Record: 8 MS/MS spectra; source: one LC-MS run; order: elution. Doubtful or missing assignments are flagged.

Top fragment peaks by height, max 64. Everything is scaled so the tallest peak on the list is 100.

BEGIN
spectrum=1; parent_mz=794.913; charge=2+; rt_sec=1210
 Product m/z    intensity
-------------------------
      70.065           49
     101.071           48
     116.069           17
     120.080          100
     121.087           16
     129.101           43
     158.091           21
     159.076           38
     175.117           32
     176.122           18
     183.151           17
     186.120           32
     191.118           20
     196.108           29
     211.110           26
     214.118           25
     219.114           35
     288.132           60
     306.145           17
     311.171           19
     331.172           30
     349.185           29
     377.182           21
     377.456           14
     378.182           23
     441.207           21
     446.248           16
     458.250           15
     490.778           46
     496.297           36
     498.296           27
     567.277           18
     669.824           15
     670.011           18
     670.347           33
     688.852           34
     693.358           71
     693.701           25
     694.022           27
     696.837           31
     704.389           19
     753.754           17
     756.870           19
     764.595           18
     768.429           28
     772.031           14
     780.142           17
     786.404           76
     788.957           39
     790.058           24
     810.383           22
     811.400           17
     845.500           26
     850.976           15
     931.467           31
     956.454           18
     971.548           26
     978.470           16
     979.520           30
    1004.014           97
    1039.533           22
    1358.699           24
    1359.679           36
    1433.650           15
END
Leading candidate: unknown
Precursor neutral mass: 1587.811 Da

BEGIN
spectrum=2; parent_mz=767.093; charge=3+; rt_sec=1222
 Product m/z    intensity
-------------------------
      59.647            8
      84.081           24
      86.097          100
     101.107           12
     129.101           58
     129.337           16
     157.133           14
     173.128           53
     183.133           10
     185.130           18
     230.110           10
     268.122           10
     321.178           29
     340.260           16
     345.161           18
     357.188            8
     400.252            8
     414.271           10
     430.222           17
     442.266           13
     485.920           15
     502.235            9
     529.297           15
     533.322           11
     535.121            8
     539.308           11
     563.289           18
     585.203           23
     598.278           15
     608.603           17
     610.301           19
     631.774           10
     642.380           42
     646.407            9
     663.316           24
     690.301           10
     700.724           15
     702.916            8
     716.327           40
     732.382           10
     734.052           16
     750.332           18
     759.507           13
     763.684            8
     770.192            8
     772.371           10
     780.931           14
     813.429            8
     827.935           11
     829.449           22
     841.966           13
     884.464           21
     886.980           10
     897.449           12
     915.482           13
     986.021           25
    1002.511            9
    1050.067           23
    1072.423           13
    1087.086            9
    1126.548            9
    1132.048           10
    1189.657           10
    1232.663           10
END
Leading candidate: SIKAEIPPCKEETNLIIVSSK
Confidence: 99%
Modified residues: none
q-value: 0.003
Precursor neutral mass: 2298.257 Da
Identified fragments: imm(K-NH3) 84.081; imm(L/I) 86.097; imm(K) 101.107; y(1)-H2O 129.101; a(2) 173.128; y(3) 321.178; internal LII 340.260; b(4) 400.252; internal IKAE 442.266; b(5) 529.297; y(5) 533.322; b(6) 642.380; y(6) 646.407; y(13)(2+) 732.382; y(7) 759.507; y(14)(2+) 780.931; y(15)(2+) 829.449; y(18)(2+) 986.021; y(19)(2+) 1050.067; y(11) 1232.663

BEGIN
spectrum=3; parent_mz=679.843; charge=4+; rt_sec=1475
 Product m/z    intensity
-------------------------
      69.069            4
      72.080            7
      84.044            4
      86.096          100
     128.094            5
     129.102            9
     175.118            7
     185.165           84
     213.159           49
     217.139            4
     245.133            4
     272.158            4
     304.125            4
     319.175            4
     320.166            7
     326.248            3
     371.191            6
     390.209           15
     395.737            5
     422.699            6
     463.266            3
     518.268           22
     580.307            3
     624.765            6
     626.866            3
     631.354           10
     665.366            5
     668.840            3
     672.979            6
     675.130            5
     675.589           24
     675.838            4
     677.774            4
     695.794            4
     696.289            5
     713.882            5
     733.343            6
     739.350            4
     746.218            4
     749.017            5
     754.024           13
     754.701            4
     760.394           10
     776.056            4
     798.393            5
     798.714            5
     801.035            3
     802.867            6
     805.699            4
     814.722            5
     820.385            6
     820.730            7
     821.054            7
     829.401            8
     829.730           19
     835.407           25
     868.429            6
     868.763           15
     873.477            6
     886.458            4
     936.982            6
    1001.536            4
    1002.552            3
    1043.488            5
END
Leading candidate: unassigned
Precursor neutral mass: 2715.343 Da

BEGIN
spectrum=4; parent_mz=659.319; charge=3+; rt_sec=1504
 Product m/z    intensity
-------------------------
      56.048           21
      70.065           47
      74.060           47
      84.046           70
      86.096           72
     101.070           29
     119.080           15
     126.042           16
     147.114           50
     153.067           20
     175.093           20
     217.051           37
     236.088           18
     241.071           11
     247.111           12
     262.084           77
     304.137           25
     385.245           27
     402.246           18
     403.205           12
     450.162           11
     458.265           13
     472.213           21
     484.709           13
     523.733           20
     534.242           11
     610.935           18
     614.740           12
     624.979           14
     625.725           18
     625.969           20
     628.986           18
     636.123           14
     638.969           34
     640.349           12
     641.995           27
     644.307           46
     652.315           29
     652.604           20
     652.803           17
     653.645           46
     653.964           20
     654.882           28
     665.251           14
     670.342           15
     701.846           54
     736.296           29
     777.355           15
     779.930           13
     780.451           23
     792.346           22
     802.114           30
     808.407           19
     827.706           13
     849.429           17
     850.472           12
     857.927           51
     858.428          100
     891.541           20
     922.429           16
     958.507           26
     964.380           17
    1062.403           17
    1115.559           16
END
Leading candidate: no reliable match
Precursor neutral mass: 1974.935 Da

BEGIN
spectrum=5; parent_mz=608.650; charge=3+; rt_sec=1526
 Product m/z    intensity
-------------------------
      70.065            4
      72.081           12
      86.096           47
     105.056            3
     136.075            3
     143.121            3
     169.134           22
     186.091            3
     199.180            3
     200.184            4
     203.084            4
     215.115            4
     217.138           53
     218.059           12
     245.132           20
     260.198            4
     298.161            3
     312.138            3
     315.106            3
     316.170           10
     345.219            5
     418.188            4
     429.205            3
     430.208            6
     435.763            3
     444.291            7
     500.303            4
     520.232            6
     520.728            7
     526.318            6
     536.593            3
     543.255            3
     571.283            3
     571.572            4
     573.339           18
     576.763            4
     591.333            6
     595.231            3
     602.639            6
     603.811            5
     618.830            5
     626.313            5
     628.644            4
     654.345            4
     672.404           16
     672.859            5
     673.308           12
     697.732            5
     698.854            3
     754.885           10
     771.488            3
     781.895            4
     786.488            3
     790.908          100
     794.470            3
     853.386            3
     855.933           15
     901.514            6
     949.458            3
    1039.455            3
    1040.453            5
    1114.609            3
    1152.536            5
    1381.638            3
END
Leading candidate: LMANSAGSVADLVEVGIR with a sodium ion in place of a proton (+21.982 Da) (unlocalised)
Confidence: 90%
Precursor neutral mass: 1822.928 Da
Identified fragments: imm(V) 72.081; imm(L/I) 86.096; internal MA 203.084; a(2) 217.138; b(2) 245.132; b(3)-H2O 298.161; b(3) 316.170; y(3) 345.219; b(4) 430.208; y(4) 444.291; y(5) 573.339; p-H2O(3+) 602.639; y(12)(2+) 618.830; y(13)(2+) 654.345; y(6) 672.404; y(15)(2+) 754.885; y(16)-NH3(2+) 781.895; y(17)(2+) 855.933; b(11) 1039.455; b(12) 1152.536

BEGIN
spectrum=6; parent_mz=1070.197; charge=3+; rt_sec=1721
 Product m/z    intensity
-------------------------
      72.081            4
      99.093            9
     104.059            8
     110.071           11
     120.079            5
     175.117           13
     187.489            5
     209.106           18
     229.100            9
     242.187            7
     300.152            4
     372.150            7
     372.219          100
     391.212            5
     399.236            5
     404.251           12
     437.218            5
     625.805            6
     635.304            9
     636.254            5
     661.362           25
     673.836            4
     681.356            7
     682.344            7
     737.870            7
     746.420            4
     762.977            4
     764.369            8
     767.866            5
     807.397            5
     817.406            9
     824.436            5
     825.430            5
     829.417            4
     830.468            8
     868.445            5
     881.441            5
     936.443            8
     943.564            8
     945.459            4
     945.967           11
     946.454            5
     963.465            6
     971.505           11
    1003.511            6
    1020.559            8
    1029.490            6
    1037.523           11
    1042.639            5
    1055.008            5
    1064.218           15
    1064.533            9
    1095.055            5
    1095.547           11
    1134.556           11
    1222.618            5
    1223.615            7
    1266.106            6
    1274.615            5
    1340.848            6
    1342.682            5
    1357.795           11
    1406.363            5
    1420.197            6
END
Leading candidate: EGIHAQQKEPMIGVN[Deamidated]QELAYFYPELFR
Confidence: 35%
Also possible: EGIHAQQ[Deamidated]KEPMIGVNQELAYFYPELFR 25%; EGIHAQ[Deamidated]QKEPMIGVNQELAYFYPELFR 20%; none of these 20%
Precursor neutral mass: 3207.569 Da
Identified fragments under the best match: imm(V) 72.081; imm(H) 110.071; imm(F) 120.079; y(1) 175.117; b(3) 300.152; b(4) 437.218; y(5) 661.362; b(7) 764.369; y(6)-NH3 807.397; b(15)(2+) 817.406; y(6) 824.436; b(16)(2+) 881.441; b(17)(2+) 945.967; y(7) 971.505; b(9)-H2O 1003.511; b(19)-NH3(2+) 1029.490; y(17)-NH3(2+) 1037.523; p-NH3(3+) 1064.533; y(8) 1134.556; b(22)-NH3(2+) 1266.106; b(22)(2+) 1274.615; y(22)-NH3(2+) 1342.682

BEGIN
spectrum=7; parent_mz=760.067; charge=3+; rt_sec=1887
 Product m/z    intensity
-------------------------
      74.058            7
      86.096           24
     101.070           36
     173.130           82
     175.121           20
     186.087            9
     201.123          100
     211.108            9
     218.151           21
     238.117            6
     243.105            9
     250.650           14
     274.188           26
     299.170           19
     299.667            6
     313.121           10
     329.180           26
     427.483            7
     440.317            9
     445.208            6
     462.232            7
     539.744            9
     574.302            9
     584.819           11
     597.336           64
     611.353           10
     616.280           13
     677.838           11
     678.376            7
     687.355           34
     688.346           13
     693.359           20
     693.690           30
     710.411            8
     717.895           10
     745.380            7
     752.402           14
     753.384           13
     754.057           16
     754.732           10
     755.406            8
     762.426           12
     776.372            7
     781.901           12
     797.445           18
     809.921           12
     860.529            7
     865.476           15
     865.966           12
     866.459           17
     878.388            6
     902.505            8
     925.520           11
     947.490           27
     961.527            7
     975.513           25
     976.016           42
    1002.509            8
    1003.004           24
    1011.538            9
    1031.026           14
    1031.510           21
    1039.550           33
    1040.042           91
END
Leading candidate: TVQGYLIQILADQSLPPEVR plus a potassium ion in place of a proton (+37.956 Da), site not determined
Confidence: 90%
Precursor neutral mass: 2277.179 Da
Identified fragments: imm(L/I) 86.096; imm(Q) 101.070; a(2) 173.130; y(1) 175.121; internal QG 186.087; b(2) 201.123; y(2) 274.188; y(5)(2+) 299.170; b(3) 329.180; internal QGYL 462.232; y(9)(2+) 539.744; y(5) 597.336; y(12)(2+) 688.346; y(18)(3+) 693.359; y(18)(3+) isotope 693.690; y(6) 710.411; p-H2O(3+) 754.057; y(7) 797.445; y(15)(2+) 865.476; y(8) 925.520; y(17)(2+) 975.513; y(17)(2+) isotope 976.016; y(18)-NH3(2+) 1031.026; y(18)(2+) 1039.550

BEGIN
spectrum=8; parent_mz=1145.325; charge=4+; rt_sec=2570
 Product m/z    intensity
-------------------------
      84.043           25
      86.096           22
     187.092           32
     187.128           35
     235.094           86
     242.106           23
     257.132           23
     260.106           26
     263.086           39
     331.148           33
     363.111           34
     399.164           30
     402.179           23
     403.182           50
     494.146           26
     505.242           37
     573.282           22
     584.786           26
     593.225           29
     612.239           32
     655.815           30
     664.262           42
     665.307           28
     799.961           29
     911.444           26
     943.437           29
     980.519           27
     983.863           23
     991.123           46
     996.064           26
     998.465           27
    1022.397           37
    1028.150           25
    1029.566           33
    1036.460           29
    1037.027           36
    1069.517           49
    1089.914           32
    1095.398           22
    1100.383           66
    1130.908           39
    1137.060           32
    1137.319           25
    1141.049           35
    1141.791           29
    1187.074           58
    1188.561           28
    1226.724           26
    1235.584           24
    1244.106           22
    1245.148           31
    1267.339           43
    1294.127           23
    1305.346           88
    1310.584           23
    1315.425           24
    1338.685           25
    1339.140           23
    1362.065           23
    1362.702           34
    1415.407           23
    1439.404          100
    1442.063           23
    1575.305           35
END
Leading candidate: AVDSAM[Oxidation]ELLFLDTFKHPSAEQSSHIDVVRFPCVVYINEVR
Confidence: 45%
Also possible: none of these 55%
Precursor neutral mass: 4577.271 Da
Identified fragments: imm(E-H2O) 84.043; imm(L/I) 86.096; y(17)(2+) 1029.566; p-NH3(4+) 1141.049; y(21)(2+) 1245.148; y(11) 1338.685

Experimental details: Protease used: trypsin. Acquired with CID fragmentation.